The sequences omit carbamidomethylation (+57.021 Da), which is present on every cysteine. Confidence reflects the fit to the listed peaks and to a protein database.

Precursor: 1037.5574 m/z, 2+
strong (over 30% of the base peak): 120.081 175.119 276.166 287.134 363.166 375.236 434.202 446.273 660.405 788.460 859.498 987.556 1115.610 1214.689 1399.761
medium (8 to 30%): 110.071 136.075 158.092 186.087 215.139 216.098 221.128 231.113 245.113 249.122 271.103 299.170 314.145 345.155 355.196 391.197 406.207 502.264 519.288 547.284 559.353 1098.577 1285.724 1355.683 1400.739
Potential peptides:
#1 FTNALQNAVQQAQTLAVTR | near certain
PTMs: none; Precursor mass error: +1.7 ppm; Intensity explained: 88%; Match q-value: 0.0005; Measured neutral mass: 2073.100 Da
Fragment assignments: 120.081 immonium F | 158.092 y1-NH3 | 175.119 y1 | 186.087 NA internal | 215.139 TL internal | 216.098 TN internal | 221.128 a2 | 231.113 b2-H2O | 249.122 b2 | 276.166 y2 | 287.134 TNA internal | 299.170 NAL internal | 314.145 QNA internal | 345.155 b3-H2O | 363.166 b3 | 375.236 y3 | 406.207 a4 | 434.202 b4 | 446.273 y4 | 519.288 a5 | 547.284 b5 | 559.353 y5 | 660.405 y6 | 788.460 y7 | 859.498 y8 | 987.556 y9 | 1098.577 y10-NH3 | 1115.610 y10 | 1214.689 y11 | 1285.724 y12 | 1399.761 y13

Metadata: Peptides were produced with trypsin as the protease. Instrument | Q Exactive. The peak lists were processed by MaxQuant, which moves fragments of known charge to their 1+ m/z.